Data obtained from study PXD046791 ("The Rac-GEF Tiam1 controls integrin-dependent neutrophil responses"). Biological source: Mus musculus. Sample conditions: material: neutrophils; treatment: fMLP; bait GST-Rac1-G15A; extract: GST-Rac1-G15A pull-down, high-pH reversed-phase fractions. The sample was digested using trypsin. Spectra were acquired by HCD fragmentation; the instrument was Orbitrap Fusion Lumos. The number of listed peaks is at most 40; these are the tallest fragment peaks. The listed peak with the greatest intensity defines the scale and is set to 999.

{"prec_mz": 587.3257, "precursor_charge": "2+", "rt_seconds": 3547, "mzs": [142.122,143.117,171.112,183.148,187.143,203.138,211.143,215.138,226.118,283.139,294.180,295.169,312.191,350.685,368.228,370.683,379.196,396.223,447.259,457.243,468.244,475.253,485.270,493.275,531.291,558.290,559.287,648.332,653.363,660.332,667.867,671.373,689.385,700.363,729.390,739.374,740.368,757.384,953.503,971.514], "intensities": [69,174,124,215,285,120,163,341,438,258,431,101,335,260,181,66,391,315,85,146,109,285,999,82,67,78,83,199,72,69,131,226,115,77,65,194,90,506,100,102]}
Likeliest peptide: LTPITYPQGLA, firm
Chemical formula: C55H88N12O16
Bond coverage: 5 of 10
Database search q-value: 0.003
From protein: Ras-related C3 botulinum toxin substrate 1 (Rac1, P63001)
Observed mass: 1172.637 Da
Termini: one end was not made by the enzyme
Fragment matches:
143.117	GL-CO internal
171.112	GL internal
183.148	PI-CO internal
187.143	a2
203.138	y2
211.143	PI internal
215.138	b2
226.118	PQ internal
283.139	PQG internal
294.180	b3-H2O
312.191	b3
396.223	PQGL internal
468.244	y5-NH3
475.253	PITY internal
485.270	y5
648.332	y6
671.373	b6-H2O
689.385	b6
700.363	PITYPQ internal
953.503	b9-H2O
971.514	b9